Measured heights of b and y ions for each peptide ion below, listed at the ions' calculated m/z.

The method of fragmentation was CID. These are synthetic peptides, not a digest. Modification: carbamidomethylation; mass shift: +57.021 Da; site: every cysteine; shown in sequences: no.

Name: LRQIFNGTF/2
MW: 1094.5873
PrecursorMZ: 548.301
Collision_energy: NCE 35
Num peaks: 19
166.086 15 y(1)
256.171 1 b(4)++
267.134 10 y(2)
270.192 7 b(2)
324.155 11 y(3)
386.727 2 b(6)++
398.251 4 b(3)
415.238 5 b(7)++
438.198 22 y(4)
465.761 100 b(8)++
491.759 2 y(8)++
511.335 58 b(4)
585.267 32 y(5)
658.404 50 b(5)
698.351 3 y(6)
772.446 29 b(6)
826.409 9 y(7)
829.468 15 b(7)
930.516 53 b(8)

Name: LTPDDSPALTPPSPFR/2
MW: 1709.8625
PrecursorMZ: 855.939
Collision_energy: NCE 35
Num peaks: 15
419.240 2 y(3)
629.278 3 b(6)
700.378 59 y(6)
748.873 100 y(14)++
797.368 6 b(8)
799.396 2 y(15)++
801.425 17 y(7)
910.452 6 b(9)
914.509 2 y(8)
1011.499 28 b(10)
1082.599 10 y(10)
1169.631 5 y(11)
1284.658 1 y(12)
1292.637 1 b(13)
1496.738 3 y(14)

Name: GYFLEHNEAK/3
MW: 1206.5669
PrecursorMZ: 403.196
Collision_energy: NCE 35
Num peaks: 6
218.150 1 y(2)
221.092 9 b(2)
364.172 2 y(6)++
368.160 2 b(3)
420.714 6 y(7)++
494.248 100 y(8)++

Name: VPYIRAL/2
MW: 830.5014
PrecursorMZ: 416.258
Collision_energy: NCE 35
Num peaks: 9
197.128 5 b(2)
318.197 9 y(5)++
359.240 4 y(3)
360.192 2 b(3)
366.724 100 y(6)++
472.324 5 y(4)
473.276 2 b(4)
635.388 21 y(5)
732.440 7 y(6)

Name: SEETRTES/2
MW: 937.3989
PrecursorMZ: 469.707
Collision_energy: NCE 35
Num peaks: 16
217.082 60 b(2)
235.092 2 y(2)
246.624 1 y(4)++
336.140 5 y(3)
346.124 16 b(3)
352.664 4 b(6)++
361.669 5 y(6)++
417.185 95 b(7)++
426.191 12 y(7)++
447.172 30 b(4)
492.241 9 y(4)
593.289 34 y(5)
603.273 23 b(5)
704.321 16 b(6)
722.332 100 y(6)
833.364 27 b(7)

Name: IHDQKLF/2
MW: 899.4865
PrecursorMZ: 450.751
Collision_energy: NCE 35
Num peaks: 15
166.086 59 y(1)
251.150 45 b(2)
268.166 2 y(4)++
279.170 13 y(2)
311.669 7 b(5)++
366.177 16 b(3)
368.211 75 b(6)++
394.208 100 y(6)++
407.265 8 y(3)
494.236 5 b(4)
535.324 11 y(4)
622.331 19 b(5)
650.351 49 y(5)
735.415 19 b(6)
787.410 3 y(6)